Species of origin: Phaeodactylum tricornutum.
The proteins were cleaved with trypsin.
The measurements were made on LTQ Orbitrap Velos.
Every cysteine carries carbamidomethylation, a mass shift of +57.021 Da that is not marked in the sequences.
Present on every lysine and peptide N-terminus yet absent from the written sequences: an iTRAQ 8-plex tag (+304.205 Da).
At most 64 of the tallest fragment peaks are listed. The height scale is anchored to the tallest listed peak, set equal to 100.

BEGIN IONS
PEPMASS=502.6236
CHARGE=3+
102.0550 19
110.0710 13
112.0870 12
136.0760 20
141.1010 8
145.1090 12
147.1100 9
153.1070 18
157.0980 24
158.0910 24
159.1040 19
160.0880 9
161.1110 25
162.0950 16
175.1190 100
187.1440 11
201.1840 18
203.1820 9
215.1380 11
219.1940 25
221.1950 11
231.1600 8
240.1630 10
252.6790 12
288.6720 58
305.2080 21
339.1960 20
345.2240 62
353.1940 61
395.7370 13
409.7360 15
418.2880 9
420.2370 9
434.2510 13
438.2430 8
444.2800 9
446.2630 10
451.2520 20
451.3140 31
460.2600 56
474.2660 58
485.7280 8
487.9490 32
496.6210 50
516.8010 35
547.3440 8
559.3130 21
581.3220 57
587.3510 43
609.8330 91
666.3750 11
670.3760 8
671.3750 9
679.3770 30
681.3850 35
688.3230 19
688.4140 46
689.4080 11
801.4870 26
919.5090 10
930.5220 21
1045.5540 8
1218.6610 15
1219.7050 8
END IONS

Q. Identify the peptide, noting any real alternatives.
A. RDELTLEGIR
Probability: 99%

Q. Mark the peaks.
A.
m/z 102.0550: imm(E)
m/z 112.0870: imm(R-NH3)
m/z 158.0910: y1-NH3
m/z 175.1190: y1
m/z 187.1440: int LT-CO
m/z 215.1380: int LT
m/z 231.1600: b1++
m/z 288.6720: b2++
m/z 345.2240: y3
m/z 353.1940: b3++
m/z 409.7360: b4++
m/z 451.2520: b5-H2O++
m/z 460.2600: b5++
m/z 474.2660: y4
m/z 496.6210: precursor-H2O+++
m/z 516.8010: b6++
m/z 559.3130: b2-NH3
m/z 581.3220: b7++
m/z 587.3510: y5
m/z 609.8330: b8++
m/z 666.3750: b9++
m/z 671.3750: y6-NH3
m/z 801.4870: y7
m/z 919.5090: b5
m/z 930.5220: y8
m/z 1045.5540: y9
m/z 1218.6610: b8